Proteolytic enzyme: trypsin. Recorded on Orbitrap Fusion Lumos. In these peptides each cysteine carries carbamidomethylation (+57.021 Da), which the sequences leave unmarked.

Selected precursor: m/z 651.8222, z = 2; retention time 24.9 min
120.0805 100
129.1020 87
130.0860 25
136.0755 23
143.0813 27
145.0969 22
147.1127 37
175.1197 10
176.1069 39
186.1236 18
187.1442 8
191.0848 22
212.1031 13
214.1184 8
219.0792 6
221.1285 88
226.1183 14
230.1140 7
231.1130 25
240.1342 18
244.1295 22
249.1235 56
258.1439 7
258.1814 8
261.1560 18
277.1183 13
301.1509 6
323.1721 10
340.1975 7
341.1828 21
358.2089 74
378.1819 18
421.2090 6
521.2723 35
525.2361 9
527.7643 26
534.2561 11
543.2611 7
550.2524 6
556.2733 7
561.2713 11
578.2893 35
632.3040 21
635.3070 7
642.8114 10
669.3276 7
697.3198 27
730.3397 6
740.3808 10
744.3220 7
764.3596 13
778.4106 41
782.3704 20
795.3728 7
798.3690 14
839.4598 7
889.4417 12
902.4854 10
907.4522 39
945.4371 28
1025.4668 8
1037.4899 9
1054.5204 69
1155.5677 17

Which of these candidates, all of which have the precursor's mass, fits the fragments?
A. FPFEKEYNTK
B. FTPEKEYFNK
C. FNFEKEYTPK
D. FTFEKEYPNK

D, that is, FTFEKEYPNK. A count of matched b and y ions gives 3 for A, 7 for B, 5 for C and 14 for D.

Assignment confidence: 99%
Peak annotations:
120.0805: immonium F
129.1020: y(1)-H2O+
130.0860: y(1)-NH3+
136.0755: immonium Y
147.1127: y(1)+
212.1031: int. PN
221.1285: a(2)+
231.1130: b(2)-H2O+
240.1342: int. EK-H2O
244.1295: y(2)-NH3+
249.1235: b(2)+
258.1439: int. EK
261.1560: y(2)+
277.1183: int. FE
340.1975: y(3)-H2O+
341.1828: y(3)-NH3+
358.2089: y(3)+
378.1819: b(3)-H2O+
421.2090: int. KEY
521.2723: y(4)+
525.2361: b(4)+
527.7643: y(8)++
534.2561: int. FEKE
550.2524: int. EKEY
578.2893: y(9)++
632.3040: y(5)-H2O+
642.8114: parent-H2O++
764.3596: b(6)-H2O+
778.4106: y(6)+
782.3704: b(6)+
889.4417: y(7)-H2O+
907.4522: y(7)+
945.4371: b(7)+
1025.4668: b(8)-NH3+
1037.4899: y(8)-NH3+
1054.5204: y(8)+
1155.5677: y(9)+